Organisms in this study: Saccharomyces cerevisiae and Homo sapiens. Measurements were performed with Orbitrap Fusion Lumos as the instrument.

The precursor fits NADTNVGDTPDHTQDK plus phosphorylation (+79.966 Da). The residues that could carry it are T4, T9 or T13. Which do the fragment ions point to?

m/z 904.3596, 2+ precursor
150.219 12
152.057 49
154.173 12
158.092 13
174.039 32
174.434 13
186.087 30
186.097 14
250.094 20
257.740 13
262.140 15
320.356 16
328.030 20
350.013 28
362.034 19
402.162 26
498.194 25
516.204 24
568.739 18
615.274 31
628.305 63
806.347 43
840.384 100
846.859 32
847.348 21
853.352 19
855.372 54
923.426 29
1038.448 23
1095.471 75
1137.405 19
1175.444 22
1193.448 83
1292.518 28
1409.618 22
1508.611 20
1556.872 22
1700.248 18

The ions y5 at 628.305 and y7 at 840.384 fit T9 and not T13. Take b6 at 615.274, y10 at 1193.448 and y11 at 1292.518: this evidence fits T9 and not T4. Site: T9. Peptide: NADTNVGDT[+79.9663]PDHTQDK.

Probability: 99%
Assigned peaks: 262.140 is y2 | 628.305 is y5 | 840.384 is y7 | 1193.448 is y10 | 1292.518 is y11 | 186.087 is b2 | 402.162 is b4 | 516.204 is b5 | 615.274 is b6 | 923.426 is y8-98 | 1038.448 is y9-98 | 1095.471 is y10-98 | 1175.444 is y10-18 | 1409.618 is y13-98 | 498.194 is b5-18 | 158.092 is a2 | 855.372 is precursor-98^2